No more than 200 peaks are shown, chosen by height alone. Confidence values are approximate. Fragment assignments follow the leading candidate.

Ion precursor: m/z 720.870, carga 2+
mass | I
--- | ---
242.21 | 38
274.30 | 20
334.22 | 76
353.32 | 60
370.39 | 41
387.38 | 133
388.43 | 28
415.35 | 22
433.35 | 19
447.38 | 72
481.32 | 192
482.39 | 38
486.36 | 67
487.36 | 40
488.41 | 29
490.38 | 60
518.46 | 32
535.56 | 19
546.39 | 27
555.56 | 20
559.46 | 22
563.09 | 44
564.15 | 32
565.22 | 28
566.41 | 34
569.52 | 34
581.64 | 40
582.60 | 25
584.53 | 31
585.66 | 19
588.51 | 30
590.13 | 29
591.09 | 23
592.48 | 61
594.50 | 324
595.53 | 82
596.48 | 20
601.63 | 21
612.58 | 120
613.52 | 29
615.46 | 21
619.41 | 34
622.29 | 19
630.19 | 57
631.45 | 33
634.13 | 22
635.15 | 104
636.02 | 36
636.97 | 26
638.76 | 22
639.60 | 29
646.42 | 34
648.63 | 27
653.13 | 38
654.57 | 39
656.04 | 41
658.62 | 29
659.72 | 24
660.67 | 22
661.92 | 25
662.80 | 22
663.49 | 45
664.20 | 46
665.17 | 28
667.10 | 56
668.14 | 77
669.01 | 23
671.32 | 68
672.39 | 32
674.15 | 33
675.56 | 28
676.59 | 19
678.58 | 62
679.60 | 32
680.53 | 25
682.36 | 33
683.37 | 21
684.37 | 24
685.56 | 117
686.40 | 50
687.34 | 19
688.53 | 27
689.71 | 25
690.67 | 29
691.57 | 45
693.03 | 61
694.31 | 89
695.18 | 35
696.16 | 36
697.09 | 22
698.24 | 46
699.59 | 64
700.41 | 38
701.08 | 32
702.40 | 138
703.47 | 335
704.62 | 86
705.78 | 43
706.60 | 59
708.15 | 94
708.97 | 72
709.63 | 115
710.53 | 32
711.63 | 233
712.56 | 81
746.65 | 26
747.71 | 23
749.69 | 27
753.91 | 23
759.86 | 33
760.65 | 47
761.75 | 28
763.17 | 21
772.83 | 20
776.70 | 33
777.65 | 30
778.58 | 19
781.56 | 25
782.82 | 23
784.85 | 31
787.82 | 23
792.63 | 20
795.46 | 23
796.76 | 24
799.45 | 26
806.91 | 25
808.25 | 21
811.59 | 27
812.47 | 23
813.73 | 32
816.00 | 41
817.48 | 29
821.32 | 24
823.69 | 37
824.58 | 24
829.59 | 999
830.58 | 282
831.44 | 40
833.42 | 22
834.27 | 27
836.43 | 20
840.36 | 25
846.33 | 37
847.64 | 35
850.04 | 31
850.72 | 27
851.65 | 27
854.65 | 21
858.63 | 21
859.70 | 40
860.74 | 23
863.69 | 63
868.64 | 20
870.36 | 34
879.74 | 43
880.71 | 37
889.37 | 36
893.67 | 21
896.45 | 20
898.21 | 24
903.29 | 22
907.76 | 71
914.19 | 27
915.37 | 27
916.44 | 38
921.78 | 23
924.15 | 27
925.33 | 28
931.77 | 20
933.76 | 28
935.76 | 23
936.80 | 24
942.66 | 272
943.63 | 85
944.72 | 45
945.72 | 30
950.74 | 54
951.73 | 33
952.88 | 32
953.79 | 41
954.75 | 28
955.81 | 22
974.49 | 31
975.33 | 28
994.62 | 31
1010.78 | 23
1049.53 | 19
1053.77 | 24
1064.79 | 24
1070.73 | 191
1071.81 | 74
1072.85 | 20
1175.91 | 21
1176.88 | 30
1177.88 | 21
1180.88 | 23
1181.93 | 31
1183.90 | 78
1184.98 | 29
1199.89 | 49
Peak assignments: 433.35 (y3+), 481.32 (b4-H2O+), 490.38 (y4+), 594.50 (b5-H2O+), 612.58 (b5+), 613.52 (b5+ M+1), 619.41 (y5+), 709.63 (b6+), 710.53 (b6+ M+1), 829.59 (y7+), 830.58 (y7+ M+1), 942.66 (y8+), 943.63 (y8+ M+1), 1070.73 (y9+), 1071.81 (y9+ M+1)
Putative peptide: EQIQLPLEGEER, probability 99%
Modified residues: none | Molecular formula: C61H101N17O23 | Calculated monoisotopic mass: 1439.7256 Da | Intensity explained: 28% | Organism: Selaginella moellendorffii | Neutral mass: 1439.725 Da | Order not fixed by the main ion series: E1-I3, E10-R12

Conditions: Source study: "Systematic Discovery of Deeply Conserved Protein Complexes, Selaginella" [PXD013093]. The material is from Selaginella moellendorffii. Digest: trypsin. For these measurements the instrument was Orbitrap Fusion Lumos. Expect fragment mass errors of up to 0.5 m/z.